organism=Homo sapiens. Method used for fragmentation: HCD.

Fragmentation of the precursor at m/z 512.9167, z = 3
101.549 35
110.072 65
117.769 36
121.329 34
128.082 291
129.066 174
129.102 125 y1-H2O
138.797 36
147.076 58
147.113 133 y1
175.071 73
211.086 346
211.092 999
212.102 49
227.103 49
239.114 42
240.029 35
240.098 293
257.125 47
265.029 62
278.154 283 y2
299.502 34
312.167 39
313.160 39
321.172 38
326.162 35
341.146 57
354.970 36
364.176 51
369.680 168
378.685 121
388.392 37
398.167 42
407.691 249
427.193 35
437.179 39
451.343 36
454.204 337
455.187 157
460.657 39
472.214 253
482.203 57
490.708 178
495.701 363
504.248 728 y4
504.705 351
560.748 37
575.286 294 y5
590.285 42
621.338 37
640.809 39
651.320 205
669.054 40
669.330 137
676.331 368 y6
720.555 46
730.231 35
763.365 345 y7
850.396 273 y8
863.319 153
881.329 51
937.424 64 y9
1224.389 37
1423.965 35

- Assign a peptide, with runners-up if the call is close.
  WERKSSSTAPEMK
ID confidence: 0.90

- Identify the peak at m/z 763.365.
  m/z 763.365: y7, the last 7 residues (STAPEMK), charge 1+.

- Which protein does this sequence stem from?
  Transcription factor 20 (TCF20, Q9UGU0), residues 820 to 832.

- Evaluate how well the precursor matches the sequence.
  Compared with the calculated m/z (512.9207), the error amounts to -7.8 ppm.

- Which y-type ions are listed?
  y1, y2, y4, y5, y6, y7, y8 and y9.